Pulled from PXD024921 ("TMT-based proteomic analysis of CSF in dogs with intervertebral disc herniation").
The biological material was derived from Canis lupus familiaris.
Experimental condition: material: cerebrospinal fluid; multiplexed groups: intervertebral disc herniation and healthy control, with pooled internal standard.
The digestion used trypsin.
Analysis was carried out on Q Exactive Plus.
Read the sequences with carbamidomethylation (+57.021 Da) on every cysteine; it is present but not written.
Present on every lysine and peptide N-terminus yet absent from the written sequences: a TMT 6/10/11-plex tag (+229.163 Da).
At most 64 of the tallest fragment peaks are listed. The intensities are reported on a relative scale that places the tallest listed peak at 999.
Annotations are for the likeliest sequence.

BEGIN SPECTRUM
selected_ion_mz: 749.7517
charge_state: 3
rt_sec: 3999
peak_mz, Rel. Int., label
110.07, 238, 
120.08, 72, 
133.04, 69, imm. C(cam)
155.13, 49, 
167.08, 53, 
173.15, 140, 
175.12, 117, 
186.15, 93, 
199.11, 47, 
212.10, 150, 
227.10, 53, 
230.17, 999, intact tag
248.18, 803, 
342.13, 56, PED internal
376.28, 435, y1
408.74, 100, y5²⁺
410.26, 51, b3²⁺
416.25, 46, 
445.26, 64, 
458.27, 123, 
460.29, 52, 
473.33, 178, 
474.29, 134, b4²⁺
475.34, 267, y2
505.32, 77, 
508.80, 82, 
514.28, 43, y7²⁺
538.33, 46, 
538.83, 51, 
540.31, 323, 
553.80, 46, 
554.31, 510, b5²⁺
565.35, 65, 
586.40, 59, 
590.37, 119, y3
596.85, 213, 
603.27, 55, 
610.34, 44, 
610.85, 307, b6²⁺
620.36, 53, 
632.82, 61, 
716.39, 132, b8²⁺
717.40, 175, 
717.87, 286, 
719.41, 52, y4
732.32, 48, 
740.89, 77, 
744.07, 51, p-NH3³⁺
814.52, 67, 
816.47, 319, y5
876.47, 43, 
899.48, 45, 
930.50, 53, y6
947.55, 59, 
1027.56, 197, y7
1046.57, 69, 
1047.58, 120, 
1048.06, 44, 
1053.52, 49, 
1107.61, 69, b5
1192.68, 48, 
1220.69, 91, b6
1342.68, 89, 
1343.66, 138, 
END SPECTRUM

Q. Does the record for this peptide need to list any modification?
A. No, none to report.

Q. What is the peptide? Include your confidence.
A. KTMQCLPNPEDVK
Probability correct: 99%
Runners-up: none

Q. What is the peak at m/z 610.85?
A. The ion b6²⁺ gives the peak at m/z 610.85; it corresponds to the first 6 residues (KTMQCL), charge 2+.

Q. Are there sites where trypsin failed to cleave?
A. 1, on the C-terminal side of K1.

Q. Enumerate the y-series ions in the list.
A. y1, y2, y3, y4, y5, y6 and y7.